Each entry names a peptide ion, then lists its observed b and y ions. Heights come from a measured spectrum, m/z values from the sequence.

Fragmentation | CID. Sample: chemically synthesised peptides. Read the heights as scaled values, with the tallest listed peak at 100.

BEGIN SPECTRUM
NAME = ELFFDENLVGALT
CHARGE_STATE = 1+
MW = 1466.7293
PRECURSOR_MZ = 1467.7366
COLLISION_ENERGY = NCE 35
peak_mz;norm. int.;label
537.271;1;b(4)
652.298;1;b(5)
687.404;1;y(7)
781.340;1;b(6)
816.446;1;y(8)
895.383;1;b(7)
931.473;2;y(9)
1008.467;6;b(8)
1078.542;3;y(10)
1107.536;16;b(9)
1164.557;4;b(10)
1225.610;1;y(11)
1235.594;34;b(11)
1338.694;1;y(12)
1348.678;100;b(12)
END SPECTRUM

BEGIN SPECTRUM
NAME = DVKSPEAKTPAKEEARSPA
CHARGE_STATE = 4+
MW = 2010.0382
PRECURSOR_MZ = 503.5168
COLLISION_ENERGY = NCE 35
peak_mz;norm. int.;label
172.102;1;b(3)++
187.108;16;y(2)
215.103;3;b(2)
251.143;1;y(5)++
264.145;1;b(5)++
274.140;2;y(3)
319.506;1;b(9)+++
320.170;1;y(9)+++
343.198;1;b(3)
351.857;1;b(10)+++
352.521;3;y(10)+++
380.185;5;y(7)++
386.203;4;y(11)+++
418.235;1;b(12)+++
428.902;4;y(12)+++
430.230;8;b(4)
430.241;8;y(4)
444.233;5;y(8)++
452.581;100;y(13)+++
461.249;5;b(13)+++
478.756;4;b(9)++
479.751;3;y(9)++
527.282;2;b(5)
527.946;35;y(15)+++
528.278;35;y(10)++
556.957;49;y(16)+++
562.801;4;b(11)++
578.801;29;y(11)++
599.655;87;y(17)+++
608.987;4;b(17)+++
626.848;7;b(12)++
630.321;11;y(6)
641.337;5;b(18)+++
642.849;4;y(12)++
656.325;27;b(6)
678.367;4;y(13)++
691.370;1;b(13)++
727.362;4;b(7)
742.889;2;y(14)++
759.363;9;y(7)
791.410;10;b(15)++
791.415;10;y(15)++
834.931;6;y(16)++
855.457;2;b(8)
869.460;1;b(16)++
887.458;1;y(8)
912.976;1;b(17)++
956.505;1;b(9)
958.495;1;y(9)
961.503;1;b(18)++
1055.548;1;y(10)
1124.595;1;b(11)
END SPECTRUM

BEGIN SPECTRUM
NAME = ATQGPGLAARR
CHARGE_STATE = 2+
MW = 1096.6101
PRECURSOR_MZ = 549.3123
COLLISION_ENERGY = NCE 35
peak_mz;norm. int.;label
173.092;6;b(2)
175.119;43;y(1)
301.151;4;b(3)
322.204;6;y(6)++
331.220;4;y(2)
358.172;29;b(4)
370.730;52;y(7)++
399.241;78;y(8)++
402.257;12;y(3)
455.225;87;b(5)
462.257;7;b(10)++
463.270;48;y(9)++
473.294;24;y(4)
512.246;11;b(6)
513.794;49;y(10)++
586.378;10;y(5)
625.330;6;b(7)
643.400;6;y(6)
696.367;5;b(8)
740.453;21;y(7)
767.405;4;b(9)
797.474;28;y(8)
923.506;100;b(10)
925.533;7;y(9)
1026.580;1;y(10)
END SPECTRUM

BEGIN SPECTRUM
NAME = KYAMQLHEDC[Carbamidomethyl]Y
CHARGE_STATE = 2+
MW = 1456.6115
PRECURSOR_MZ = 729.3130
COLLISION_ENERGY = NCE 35
peak_mz;norm. int.;label
292.166;7;b(2)
342.112;38;y(2)
362.124;1;y(5)++
363.203;7;b(3)
368.197;1;b(6)++
418.666;3;y(6)++
436.726;3;b(7)++
457.139;12;y(3)
494.243;17;b(4)
501.247;9;b(8)++
548.215;3;y(8)++
558.761;50;b(9)++
583.734;2;y(9)++
586.181;14;y(4)
622.302;17;b(5)
638.776;100;b(10)++
665.266;10;y(10)++
723.240;20;y(5)
735.386;24;b(6)
836.324;56;y(6)
872.445;91;b(7)
964.383;23;y(7)
1001.487;62;b(8)
1095.423;35;y(8)
1116.514;80;b(9)
1166.460;54;y(9)
1276.545;2;b(10)
1329.524;55;y(10)
END SPECTRUM

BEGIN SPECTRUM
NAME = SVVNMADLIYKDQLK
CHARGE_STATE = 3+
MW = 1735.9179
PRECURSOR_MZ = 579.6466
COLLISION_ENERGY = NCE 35
peak_mz;norm. int.;label
187.108;3;b(2)
252.145;1;y(4)++
260.197;1;y(2)
286.176;1;b(3)
316.192;1;y(5)++
388.255;1;y(3)
400.219;1;b(4)
454.266;1;y(7)++
503.282;1;y(4)
510.808;1;y(8)++
531.260;1;b(5)
568.322;1;y(9)++
602.297;1;b(6)
603.840;5;y(10)++
631.377;1;y(5)
669.360;5;y(11)++
675.342;1;b(12)++
717.324;1;b(7)
726.382;23;y(12)++
739.371;1;b(13)++
775.916;100;y(13)++
794.441;1;y(6)
825.450;1;y(14)++
830.408;1;b(8)
907.525;1;y(7)
1020.609;1;y(8)
1106.555;1;b(10)
1135.636;1;y(9)
1349.677;1;b(12)
END SPECTRUM

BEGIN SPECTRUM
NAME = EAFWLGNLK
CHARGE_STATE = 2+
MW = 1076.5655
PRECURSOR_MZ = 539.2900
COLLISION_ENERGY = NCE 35
peak_mz;norm. int.;label
201.087;4;b(2)
216.134;1;y(4)++
260.197;5;y(2)
348.155;4;b(3)
365.716;5;y(6)++
374.240;7;y(3)
431.261;100;y(4)
439.250;21;y(7)++
474.769;1;y(8)++
534.235;1;b(4)
544.345;32;y(5)
647.319;7;b(5)
704.340;1;b(6)
730.425;28;y(6)
818.383;1;b(7)
877.493;12;y(7)
931.467;1;b(8)
948.530;1;y(8)
END SPECTRUM

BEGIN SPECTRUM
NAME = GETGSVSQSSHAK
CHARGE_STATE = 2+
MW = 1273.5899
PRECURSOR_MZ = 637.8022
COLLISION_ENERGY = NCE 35
peak_mz;norm. int.;label
187.071;4;b(2)
218.150;7;y(2)
329.169;2;y(6)++
355.209;12;y(3)
422.220;5;y(8)++
432.173;3;b(5)
442.241;4;y(4)
494.246;16;y(10)++
529.231;4;b(11)++
529.273;4;y(5)
531.241;9;b(6)
544.770;95;y(11)++
618.273;14;b(7)
657.331;11;y(6)
744.363;100;y(7)
833.364;2;b(9)
843.432;15;y(8)
920.396;6;b(10)
930.464;8;y(9)
987.485;9;y(10)
1057.454;12;b(11)
1088.533;5;y(11)
1128.492;12;b(12)
END SPECTRUM

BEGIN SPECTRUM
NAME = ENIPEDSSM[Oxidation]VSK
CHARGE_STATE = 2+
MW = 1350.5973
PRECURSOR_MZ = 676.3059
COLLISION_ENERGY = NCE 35
peak_mz;norm. int.;label
234.145;1;y(2)
244.093;8;b(2)
333.213;2;y(3)
357.177;13;b(3)
454.230;1;b(4)
480.249;1;y(4)
498.221;67;y(9)++
554.763;7;y(10)++
567.281;2;y(5)
583.272;1;b(5)
611.785;1;y(11)++
654.313;3;y(6)
698.299;1;b(6)
769.340;5;y(7)
785.331;1;b(7)
872.363;1;b(8)
898.382;3;y(8)
995.435;100;y(9)
1019.399;1;b(9)
1108.519;2;y(10)
1118.467;2;b(10)
1205.499;1;b(11)
END SPECTRUM

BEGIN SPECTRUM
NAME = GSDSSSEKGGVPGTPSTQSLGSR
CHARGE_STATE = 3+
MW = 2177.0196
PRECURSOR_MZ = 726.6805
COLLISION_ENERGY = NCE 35
peak_mz;norm. int.;label
216.632;1;y(4)++
260.088;1;b(3)
260.148;1;y(5)++
262.151;1;y(2)
319.172;2;y(3)
324.177;1;y(6)++
347.120;1;b(4)
418.175;1;b(9)++
418.217;1;y(8)++
432.257;1;y(4)
434.152;1;b(5)
466.743;23;y(9)++
496.220;2;b(11)++
517.267;2;y(10)++
519.289;3;y(5)
521.184;1;b(6)
544.746;2;b(12)++
573.257;1;b(13)++
594.304;100;y(12)++
623.781;18;b(14)++
643.839;2;y(13)++
647.347;3;y(6)
650.226;2;b(7)
672.349;6;y(14)++
715.823;1;b(16)++
748.395;3;y(7)
764.908;1;y(16)++
766.347;1;b(17)++
778.321;1;b(8)
829.429;1;y(17)++
830.376;1;b(18)++
835.343;4;b(9)
835.427;4;y(8)
872.945;3;y(18)++
873.892;2;b(19)++
892.364;2;b(10)
916.461;3;y(19)++
930.435;2;b(20)++
932.480;36;y(9)
958.945;1;b(21)++
959.977;2;y(20)++
991.433;66;b(11)
1002.461;1;b(22)++
1017.490;3;y(21)++
1033.527;2;y(10)
1088.485;1;b(12)
1090.549;1;y(11)
1145.507;1;b(13)
1187.601;4;y(12)
1246.555;8;b(14)
END SPECTRUM

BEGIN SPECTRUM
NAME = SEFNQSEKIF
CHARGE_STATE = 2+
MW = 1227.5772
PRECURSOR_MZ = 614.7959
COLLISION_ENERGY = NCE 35
peak_mz;norm. int.;label
217.082;9;b(2)
279.170;16;y(2)
312.174;1;y(5)++
364.150;6;b(3)
376.203;1;y(6)++
407.265;15;y(3)
433.224;2;y(7)++
475.714;44;b(8)++
478.193;4;b(4)
506.759;29;y(8)++
532.256;98;b(9)++
536.308;6;y(4)
571.280;4;y(9)++
606.252;43;b(5)
623.340;9;y(5)
693.284;4;b(6)
751.398;6;y(6)
822.326;27;b(7)
865.441;14;y(7)
950.421;100;b(8)
1012.510;14;y(8)
1063.505;93;b(9)
1141.552;1;y(9)
END SPECTRUM

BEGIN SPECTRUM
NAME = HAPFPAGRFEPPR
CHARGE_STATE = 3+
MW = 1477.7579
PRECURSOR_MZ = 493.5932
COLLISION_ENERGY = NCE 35
peak_mz;norm. int.;label
175.119;1;y(1)
185.116;1;y(3)++
209.103;12;b(2)
227.116;1;b(4)++
272.172;1;y(2)
275.642;1;b(5)++
306.156;1;b(3)
311.161;1;b(6)++
323.171;1;y(5)++
369.224;4;y(3)
401.222;1;y(6)++
417.722;1;b(8)++
453.224;1;b(4)
465.251;1;y(8)++
498.267;1;y(4)
513.778;2;y(9)++
550.277;1;b(5)
555.778;3;b(10)++
587.312;1;y(10)++
604.304;1;b(11)++
621.314;1;b(6)
635.838;100;y(11)++
645.336;1;y(5)
652.830;1;b(12)++
671.357;9;y(12)++
678.336;1;b(7)
801.437;1;y(6)
834.437;1;b(8)
858.458;1;y(7)
929.495;1;y(8)
1026.548;1;y(9)
END SPECTRUM